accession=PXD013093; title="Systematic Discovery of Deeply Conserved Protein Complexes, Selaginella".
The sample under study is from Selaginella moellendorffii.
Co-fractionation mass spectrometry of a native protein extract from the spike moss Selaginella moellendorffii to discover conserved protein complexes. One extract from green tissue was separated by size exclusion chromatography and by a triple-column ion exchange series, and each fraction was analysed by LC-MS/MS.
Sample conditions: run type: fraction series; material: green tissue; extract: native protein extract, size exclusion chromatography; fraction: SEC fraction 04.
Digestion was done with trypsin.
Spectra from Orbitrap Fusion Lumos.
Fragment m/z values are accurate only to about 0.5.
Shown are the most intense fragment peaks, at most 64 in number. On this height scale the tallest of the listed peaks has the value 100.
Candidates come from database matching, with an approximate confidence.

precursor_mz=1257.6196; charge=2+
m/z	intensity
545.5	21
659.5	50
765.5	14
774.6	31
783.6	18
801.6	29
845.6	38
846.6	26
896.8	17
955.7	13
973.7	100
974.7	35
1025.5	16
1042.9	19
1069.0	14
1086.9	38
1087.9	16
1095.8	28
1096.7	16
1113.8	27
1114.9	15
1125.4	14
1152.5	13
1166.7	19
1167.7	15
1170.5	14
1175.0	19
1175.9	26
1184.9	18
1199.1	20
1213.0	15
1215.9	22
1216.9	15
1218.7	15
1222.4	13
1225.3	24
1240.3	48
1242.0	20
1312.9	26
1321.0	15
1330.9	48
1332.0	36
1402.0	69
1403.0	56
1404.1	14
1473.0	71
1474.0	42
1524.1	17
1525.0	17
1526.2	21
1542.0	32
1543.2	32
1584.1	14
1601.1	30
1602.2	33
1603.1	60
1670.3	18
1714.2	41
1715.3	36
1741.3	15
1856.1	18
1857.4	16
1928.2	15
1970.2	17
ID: ETNIETILQAADEIQADNPSVSR
Match confidence: 99%
Modified residues: none
Mass error: +0.0 ppm
Share of listed intensity explained: 73%
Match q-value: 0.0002
Precursor neutral mass: 2513.225 Da
Order not fixed by the main ion series: E1-E5, T6-I7, P19-R23
Identified fragments: y5+ (545.5), y6+ (659.5), y7+ (774.6), b7-H2O+ (783.6), b7+ (801.6), y8+ (845.6), y8+ M+1 (846.6), b8-H2O+ (896.8), y9-H2O+ or y18-H2O++ (955.7), y9+ (973.7), y9+ M+1 (974.7), b9+ (1042.9), y10+ (1086.9), y10+ M+1 (1087.9), b10-H2O+ (1095.8), b10+ (1113.8), b10+ M+1 (1114.9), b11-H2O+ (1166.7), b11-H2O+ M+1 (1167.7), b11+ (1184.9), y11+ (1215.9), y11+ M+1 (1216.9), y12-H2O+ (1312.9), y12+ (1330.9), y12+ M+1 (1332.0), y13+ (1402.0), y13+ M+1 (1403.0), y14+ (1473.0), y14+ M+1 (1474.0), b14-H2O+ (1524.1), b14-NH3+ (1525.0), b14+ (1542.0), b14+ M+1 (1543.2), y15+ (1601.1), y15+ M+1 (1602.2), y16+ (1714.2), y16+ M+1 (1715.3), b16+ (1741.3), b17+ (1856.1), y18+ (1928.2), b18+ (1970.2)